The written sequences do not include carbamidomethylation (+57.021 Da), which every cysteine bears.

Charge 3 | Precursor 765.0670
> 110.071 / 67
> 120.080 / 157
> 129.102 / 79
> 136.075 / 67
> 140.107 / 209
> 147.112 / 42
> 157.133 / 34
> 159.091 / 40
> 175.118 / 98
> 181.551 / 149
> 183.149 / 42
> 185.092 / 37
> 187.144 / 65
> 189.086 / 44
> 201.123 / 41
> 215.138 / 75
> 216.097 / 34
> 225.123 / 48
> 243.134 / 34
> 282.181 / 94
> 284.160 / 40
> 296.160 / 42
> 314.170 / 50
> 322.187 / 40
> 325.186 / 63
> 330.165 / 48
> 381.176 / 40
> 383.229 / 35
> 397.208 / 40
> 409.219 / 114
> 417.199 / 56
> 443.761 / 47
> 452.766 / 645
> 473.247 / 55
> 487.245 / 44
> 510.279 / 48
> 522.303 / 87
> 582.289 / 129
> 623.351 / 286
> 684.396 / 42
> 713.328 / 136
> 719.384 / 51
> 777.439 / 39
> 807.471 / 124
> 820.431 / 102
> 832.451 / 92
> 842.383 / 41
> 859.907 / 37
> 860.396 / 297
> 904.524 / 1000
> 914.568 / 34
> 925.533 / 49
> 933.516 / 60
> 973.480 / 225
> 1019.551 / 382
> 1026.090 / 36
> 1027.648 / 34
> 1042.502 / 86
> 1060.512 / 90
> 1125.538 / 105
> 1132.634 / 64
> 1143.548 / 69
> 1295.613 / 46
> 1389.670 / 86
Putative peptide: TTIHEMFLSTLDPK(+56.03)TISFR, 90%
PTMs: propionylation on K14 | Elemental formula: C104H165N25O31S | Calculated monoisotopic mass: 2292.1824 Da | Share of listed intensity explained: 73% | Protein match: Acyl-coenzyme A thioesterase 9, mitochondrial (ACOT9, Q9Y305) | Measured neutral mass: 2292.179 Da | Order not shown by the fragments: T1-E5
Fragment matches:
* 904.524 = y7
* 452.766 = y7(2+)
* 1019.551 = y8
* 860.396 = b7
* 623.351 = y5
* 973.480 = b8
* 120.080 = imm F
* 713.328 = b6
* 582.289 = b5
* 807.471 = y6
* 409.219 = y3
* 175.118 = y1
* 282.181 = PK(+56.03) internal
* 1060.512 = b9
* 522.303 = y4
* 1389.670 = b12
* 1042.502 = b9-H2O
* 215.138 = TI internal
* 1143.548 = b10-H2O
* 110.071 = imm H
* 187.144 = TI-CO internal
* 1132.634 = y9
* 417.199 = STLD internal
* 510.279 = y8(2+)
* 330.165 = TLD internal
* 443.761 = y7-H2O(2+)
* 189.086 = ST internal
* 487.245 = b8(2+)
* 201.123 = LS internal
* 842.383 = b7-H2O
* 322.187 = y2
* 397.208 = DPK(+56.03) internal
* 185.092 = b2-H2O
* 383.229 = PK(+56.03)T internal

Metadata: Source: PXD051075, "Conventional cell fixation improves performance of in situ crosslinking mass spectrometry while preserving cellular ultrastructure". The study's record names Escherichia coli and Homo sapiens. Live, formaldehyde-fixed or fixed+permeabilized A549 cells labeled with 1 mM NHS ester for 30 min, Tris-quenched, formaldehyde reversed by boiling, SP3 cleanup, trypsin digest, C18 ZipTip; nanoLC C18 50 cm, Orbitrap Eclipse DDA stepped HCD. The protein sample was treated with trypsin for digestion. Spectra were acquired by HCD fragmentation; the instrument was Orbitrap Eclipse.